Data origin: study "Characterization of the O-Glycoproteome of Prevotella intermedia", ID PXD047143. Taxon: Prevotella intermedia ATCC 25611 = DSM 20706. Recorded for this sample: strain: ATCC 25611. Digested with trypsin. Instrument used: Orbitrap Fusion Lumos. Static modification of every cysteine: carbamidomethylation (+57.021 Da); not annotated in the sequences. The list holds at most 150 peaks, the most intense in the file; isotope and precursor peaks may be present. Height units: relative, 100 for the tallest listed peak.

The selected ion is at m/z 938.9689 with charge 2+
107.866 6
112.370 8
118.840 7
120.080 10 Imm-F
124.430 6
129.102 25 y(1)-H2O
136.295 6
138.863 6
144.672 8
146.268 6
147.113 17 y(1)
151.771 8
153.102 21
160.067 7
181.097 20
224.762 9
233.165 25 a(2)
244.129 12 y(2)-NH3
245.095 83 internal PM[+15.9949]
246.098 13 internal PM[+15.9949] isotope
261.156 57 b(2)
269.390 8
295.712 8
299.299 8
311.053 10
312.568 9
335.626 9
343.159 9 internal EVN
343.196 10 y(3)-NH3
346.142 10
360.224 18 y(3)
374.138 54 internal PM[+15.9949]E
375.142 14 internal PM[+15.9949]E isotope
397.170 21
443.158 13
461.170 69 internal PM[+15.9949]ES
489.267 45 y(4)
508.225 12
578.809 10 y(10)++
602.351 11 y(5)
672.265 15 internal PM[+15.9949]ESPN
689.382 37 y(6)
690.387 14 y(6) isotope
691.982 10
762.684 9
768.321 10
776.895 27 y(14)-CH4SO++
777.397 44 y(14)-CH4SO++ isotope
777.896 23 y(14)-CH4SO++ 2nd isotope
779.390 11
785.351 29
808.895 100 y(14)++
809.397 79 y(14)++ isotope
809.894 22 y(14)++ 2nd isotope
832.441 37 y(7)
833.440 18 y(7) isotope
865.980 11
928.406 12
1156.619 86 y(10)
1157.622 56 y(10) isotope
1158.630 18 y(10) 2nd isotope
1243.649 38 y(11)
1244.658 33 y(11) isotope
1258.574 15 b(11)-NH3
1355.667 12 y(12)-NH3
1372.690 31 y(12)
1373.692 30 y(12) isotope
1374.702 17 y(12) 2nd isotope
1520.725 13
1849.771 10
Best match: IFPM[+15.9949]ESPNIE[+14.0157]SIEVNK (highly likely, 85%)
PTMs: oxidation on M4 and methylation on E10 | Formula: C83H133N19O28S | Share of listed intensity explained: 78% | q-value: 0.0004 | Organism: Prevotella intermedia | Order taken from the database: I1-F2, P3-M4, P7-I9, V14-N15